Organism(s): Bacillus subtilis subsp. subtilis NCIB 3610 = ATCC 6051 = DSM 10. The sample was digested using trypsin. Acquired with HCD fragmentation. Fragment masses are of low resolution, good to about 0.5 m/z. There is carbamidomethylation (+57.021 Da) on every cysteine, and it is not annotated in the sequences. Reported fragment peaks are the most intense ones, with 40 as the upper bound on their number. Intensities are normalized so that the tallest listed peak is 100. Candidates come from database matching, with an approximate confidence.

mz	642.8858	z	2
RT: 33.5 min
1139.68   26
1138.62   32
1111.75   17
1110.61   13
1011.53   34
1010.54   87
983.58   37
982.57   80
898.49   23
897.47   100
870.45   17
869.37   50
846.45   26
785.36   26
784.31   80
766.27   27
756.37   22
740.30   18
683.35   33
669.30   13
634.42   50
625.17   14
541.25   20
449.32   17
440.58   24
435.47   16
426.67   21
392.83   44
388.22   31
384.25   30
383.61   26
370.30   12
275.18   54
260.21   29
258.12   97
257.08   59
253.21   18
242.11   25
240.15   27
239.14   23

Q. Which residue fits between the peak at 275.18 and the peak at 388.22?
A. Measured gap 113.04 versus residue mass 113.08: a match to leucine or isoleucine (L/I).

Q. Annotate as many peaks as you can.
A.
- 242.11: a(2)
- 253.21: b(2)-NH3
- 257.08: y(2)-H2O
- 258.12: y(2)-NH3
- 275.18: y(2)
- 370.30: y(3)-H2O
- 388.22: y(3)
- 392.83: b(7)++
- 449.32: b(8)++
- 683.35: b(6)
- 756.37: a(7)
- 784.31: b(7)
- 785.36: b(7) 13C
- 897.47: b(8)
- 898.49: b(8) 13C
- 1010.54: b(9)
- 1011.53: b(9) 13C
- 1110.61: a(10)
- 1138.62: b(10)
- 1139.68: b(10) 13C

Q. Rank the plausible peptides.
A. IREGLNTLLQK, probability 0.99